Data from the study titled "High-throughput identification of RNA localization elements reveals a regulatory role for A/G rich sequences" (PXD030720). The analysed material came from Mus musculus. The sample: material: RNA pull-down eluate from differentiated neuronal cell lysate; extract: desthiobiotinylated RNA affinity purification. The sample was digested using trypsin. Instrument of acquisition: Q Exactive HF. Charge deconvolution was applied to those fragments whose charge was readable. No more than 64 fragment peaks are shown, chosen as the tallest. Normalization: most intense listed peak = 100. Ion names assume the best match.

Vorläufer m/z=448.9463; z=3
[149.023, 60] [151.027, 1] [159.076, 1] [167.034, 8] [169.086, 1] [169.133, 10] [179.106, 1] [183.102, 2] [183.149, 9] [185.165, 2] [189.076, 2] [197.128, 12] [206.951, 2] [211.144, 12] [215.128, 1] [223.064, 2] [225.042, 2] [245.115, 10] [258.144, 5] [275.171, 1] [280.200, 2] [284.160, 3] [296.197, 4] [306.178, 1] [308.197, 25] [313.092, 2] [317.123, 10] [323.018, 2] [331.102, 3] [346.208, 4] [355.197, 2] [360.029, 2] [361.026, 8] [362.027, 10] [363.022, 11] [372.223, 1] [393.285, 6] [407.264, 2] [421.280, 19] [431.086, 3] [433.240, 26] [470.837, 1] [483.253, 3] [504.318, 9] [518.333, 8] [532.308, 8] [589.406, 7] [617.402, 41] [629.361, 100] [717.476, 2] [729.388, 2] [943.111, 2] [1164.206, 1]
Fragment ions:
* 629.361 = y6+
* 617.402 = b6+
* 433.240 = y4+
* 308.197 = b3+
* 421.280 = b4+
* 211.144 = b2+
* 197.128 = int. PV
* 169.133 = int. PV-CO
* 504.318 = int. PPIPV
* 183.149 = a2+
* 518.333 = b5+
* 532.308 = y5+
* 589.406 = a6+
* 393.285 = a4+
* 258.144 = y2-NH3+
* 296.197 = int. PVV
* 346.208 = y3+
* 284.160 = int. PVS
* 483.253 = int. PVSAQ
* 407.264 = int. PIPV
* 280.200 = a3+
* 355.197 = int. PVSA
* 306.178 = y6-H2O++
* 275.171 = y2+
* 159.076 = int. SA
Peptide matches:
* LPPIPVVPVSAQK [98%]
Modified residues: none
Molecular formula: C64H109N15O16
Backbone bonds with an ion: 10 of 12
From protein: Mitochondrial import receptor subunit TOM34 (Tomm34, Q9CYG7)
Location: 144-156